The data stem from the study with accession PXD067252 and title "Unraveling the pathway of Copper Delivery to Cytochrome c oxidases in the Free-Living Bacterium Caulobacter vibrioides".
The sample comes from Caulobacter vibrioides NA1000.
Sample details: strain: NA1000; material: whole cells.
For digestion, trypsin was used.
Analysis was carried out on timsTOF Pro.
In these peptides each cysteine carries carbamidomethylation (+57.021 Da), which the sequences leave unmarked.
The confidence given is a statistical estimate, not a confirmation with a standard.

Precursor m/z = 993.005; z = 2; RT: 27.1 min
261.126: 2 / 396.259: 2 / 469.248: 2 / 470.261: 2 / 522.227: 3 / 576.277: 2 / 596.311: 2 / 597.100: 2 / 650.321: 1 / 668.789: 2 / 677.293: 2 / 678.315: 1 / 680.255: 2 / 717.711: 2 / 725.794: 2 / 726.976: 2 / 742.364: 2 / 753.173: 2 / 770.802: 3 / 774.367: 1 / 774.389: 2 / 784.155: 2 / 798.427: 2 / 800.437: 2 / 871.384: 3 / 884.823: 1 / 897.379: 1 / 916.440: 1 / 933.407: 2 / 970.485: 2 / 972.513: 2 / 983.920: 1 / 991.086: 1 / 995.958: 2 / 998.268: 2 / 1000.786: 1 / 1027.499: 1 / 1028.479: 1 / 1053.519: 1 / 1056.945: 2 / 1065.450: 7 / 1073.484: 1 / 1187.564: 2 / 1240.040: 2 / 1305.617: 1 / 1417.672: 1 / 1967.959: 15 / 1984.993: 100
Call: QLKAELDGDVAAPTGEQSR - 90%
Mods: none
Intensity explained: 55%
Bond coverage: 5 of 18
From protein: ATP phosphoribosyltransferase regulatory subunit (CCNA_03627, A0A0H3CDV1)
Residues whose order the peaks leave open: Q1-D7, G8-D9, P13-T14, G15-R19
Peak annotations:
261.126: 2 (?) / 396.259: 2 (?) / 469.248: 2 (?) / 470.261: 2 (?) / 522.227: 3 (?) / 576.277: 2 (y5) / 596.311: 2 (?) / 597.100: 2 (?) / 650.321: 1 (?) / 668.789: 2 (?) / 677.293: 2 (?) / 678.315: 1 (?) / 680.255: 2 (?) / 717.711: 2 (?) / 725.794: 2 (?) / 726.976: 2 (?) / 742.364: 2 (?) / 753.173: 2 (?) / 770.802: 3 (?) / 774.367: 1 (y7) / 774.389: 2 (?) / 784.155: 2 (?) / 798.427: 2 (b7) / 800.437: 2 (?) / 871.384: 3 (?) / 884.823: 1 (?) / 897.379: 1 (?) / 916.440: 1 (y9) / 933.407: 2 (?) / 970.485: 2 (b9) / 972.513: 2 (?) / 983.920: 1 (?) / 991.086: 1 (?) / 995.958: 2 (?) / 998.268: 2 (?) / 1000.786: 1 (?) / 1027.499: 1 (?) / 1028.479: 1 (?) / 1053.519: 1 (?) / 1056.945: 2 (?) / 1065.450: 7 (?) / 1073.484: 1 (?) / 1187.564: 2 (y12) / 1240.040: 2 (?) / 1305.617: 1 (?) / 1417.672: 1 (?) / 1967.959: 15 (?) / 1984.993: 100 (prec)